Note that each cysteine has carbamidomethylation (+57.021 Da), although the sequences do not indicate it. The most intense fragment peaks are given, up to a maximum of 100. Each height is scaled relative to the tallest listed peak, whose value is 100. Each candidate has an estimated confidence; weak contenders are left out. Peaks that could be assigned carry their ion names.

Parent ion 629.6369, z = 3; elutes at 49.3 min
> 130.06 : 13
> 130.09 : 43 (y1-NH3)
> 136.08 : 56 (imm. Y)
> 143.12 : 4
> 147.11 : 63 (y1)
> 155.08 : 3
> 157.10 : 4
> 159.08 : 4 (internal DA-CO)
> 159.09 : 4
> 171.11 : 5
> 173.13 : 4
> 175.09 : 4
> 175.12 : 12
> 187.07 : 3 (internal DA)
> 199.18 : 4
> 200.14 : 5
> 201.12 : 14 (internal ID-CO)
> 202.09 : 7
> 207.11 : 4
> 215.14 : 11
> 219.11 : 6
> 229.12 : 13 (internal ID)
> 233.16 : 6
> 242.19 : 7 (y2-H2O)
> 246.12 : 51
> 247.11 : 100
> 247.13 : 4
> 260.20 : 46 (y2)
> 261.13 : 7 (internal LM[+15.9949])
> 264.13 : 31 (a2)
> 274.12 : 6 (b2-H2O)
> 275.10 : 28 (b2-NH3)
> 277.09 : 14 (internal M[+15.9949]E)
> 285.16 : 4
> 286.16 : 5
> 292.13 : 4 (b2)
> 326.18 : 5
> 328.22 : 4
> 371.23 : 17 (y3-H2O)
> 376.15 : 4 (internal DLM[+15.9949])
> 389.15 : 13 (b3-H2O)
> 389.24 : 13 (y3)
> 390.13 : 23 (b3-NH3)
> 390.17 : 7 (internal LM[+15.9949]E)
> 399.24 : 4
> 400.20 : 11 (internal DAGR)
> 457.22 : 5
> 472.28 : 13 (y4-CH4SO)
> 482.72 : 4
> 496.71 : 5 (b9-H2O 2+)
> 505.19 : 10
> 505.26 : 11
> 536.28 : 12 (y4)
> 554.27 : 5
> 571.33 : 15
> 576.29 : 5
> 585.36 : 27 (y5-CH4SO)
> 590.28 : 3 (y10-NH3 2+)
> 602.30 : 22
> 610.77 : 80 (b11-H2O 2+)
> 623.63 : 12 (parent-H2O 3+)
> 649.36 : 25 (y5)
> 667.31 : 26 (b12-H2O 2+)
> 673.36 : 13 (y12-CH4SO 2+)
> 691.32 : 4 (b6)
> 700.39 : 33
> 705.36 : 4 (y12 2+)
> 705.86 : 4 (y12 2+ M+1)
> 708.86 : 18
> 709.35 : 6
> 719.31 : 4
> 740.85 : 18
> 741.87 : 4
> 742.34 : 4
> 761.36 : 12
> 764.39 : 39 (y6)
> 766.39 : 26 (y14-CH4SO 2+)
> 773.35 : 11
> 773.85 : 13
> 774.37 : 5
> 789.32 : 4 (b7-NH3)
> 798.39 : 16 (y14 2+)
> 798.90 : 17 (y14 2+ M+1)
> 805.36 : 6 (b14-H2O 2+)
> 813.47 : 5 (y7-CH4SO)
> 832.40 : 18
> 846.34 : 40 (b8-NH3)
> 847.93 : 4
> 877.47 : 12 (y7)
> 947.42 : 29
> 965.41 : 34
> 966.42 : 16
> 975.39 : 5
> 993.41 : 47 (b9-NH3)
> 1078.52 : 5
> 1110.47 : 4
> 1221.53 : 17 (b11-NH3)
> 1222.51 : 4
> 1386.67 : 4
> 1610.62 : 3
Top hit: QYDAGRDGFIDLM[+15.9949]ELK, 99%
Precursor mass error: +0.5 ppm
Share of listed intensity explained: 59%
Cleavages seen: 10 of 15
Protein: EF-hand domain-containing protein D2 (EFHD2, Q96C19)
Residues: 103-118
Neutral mass: 1885.889 Da
Residues whose order the peaks leave open: Q1-Y2, D3-A4, G5-R6, D7-F9

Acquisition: Species: Homo sapiens. The sample: material: lung tissue; clinical group: lung squamous cell carcinoma tumor; method: label-free LC-MS/MS, Q Exactive, basic reversed-phase fractionation; fraction: bRPLC fraction 06. Protein cleavage by trypsin. Peptide fragmentation: HCD.